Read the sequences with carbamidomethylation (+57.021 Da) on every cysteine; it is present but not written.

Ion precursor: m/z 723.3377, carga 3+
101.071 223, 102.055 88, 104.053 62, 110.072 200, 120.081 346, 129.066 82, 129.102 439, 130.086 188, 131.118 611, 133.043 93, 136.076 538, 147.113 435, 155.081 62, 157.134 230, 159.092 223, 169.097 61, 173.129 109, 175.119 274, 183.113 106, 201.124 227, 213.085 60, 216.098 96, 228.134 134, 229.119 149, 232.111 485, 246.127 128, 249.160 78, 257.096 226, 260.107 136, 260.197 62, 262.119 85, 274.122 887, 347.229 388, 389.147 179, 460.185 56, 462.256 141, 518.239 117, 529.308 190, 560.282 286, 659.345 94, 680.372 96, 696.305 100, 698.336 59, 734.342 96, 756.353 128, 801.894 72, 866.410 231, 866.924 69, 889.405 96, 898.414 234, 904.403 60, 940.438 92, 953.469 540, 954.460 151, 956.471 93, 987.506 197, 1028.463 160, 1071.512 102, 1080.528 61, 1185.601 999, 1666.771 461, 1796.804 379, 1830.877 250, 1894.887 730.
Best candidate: ICVEAQSATHDTVM(ox)FN(deam)SIK
Probability: 99%
Chemical formula: C91H146N24O33S2 | Theoretical neutral mass: 2166.9926 Da | Explained intensity: 45% | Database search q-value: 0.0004 | Measured neutral mass: 2166.991 Da | Residues whose order the peaks leave open: I1-C2, A5-Q6, S7-H10, T12-V13, M14-F15
Annotated peaks:
101.071 223 immonium Q, 102.055 88 immonium E, 104.053 62 immonium M, 110.072 200 immonium H, 120.081 346 immonium F, 129.066 82 unassigned, 129.102 439 y1-H2O, 130.086 188 y1-NH3, 131.118 611 unassigned, 133.043 93 immonium C(cam), 136.076 538 unassigned, 147.113 435 y1, 155.081 62 unassigned, 157.134 230 unassigned, 159.092 223 unassigned, 169.097 61 unassigned, 173.129 109 unassigned, 175.119 274 unassigned, 183.113 106 unassigned, 201.124 227 unassigned, 213.085 60 unassigned, 216.098 96 unassigned, 228.134 134 unassigned, 229.119 149 unassigned, 232.111 485 unassigned, 246.127 128 a2, 249.160 78 unassigned, 257.096 226 unassigned, 260.107 136 unassigned, 260.197 62 y2, 262.119 85 unassigned, 274.122 887 b2, 347.229 388 y3, 389.147 179 internal CVE, 460.185 56 internal CVEA, 462.256 141 y4, 518.239 117 unassigned, 529.308 190 unassigned, 560.282 286 unassigned, 659.345 94 unassigned, 680.372 96 unassigned, 696.305 100 unassigned, 698.336 59 unassigned, 734.342 96 y13^2, 756.353 128 y6, 801.894 72 unassigned, 866.410 231 y16-CH4SO^2, 866.924 69 unassigned, 889.405 96 y16-H2O^2, 898.414 234 y16^2, 904.403 60 unassigned, 940.438 92 unassigned, 953.469 540 unassigned, 954.460 151 unassigned, 956.471 93 y8, 987.506 197 unassigned, 1028.463 160 unassigned, 1071.512 102 y9, 1080.528 61 unassigned, 1185.601 999 unassigned, 1666.771 461 y15, 1796.804 379 unassigned, 1830.877 250 y17-CH4SO, 1894.887 730 y17.

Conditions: The sample was sourced from Trypanosoma brucei. Experimental condition: material: cells; time: bloodstream form. Enzymatic digestion was performed using trypsin. Instrument: Q Exactive. Multiply charged fragments may be listed at their singly charged m/z, since the data were charge-deconvoluted.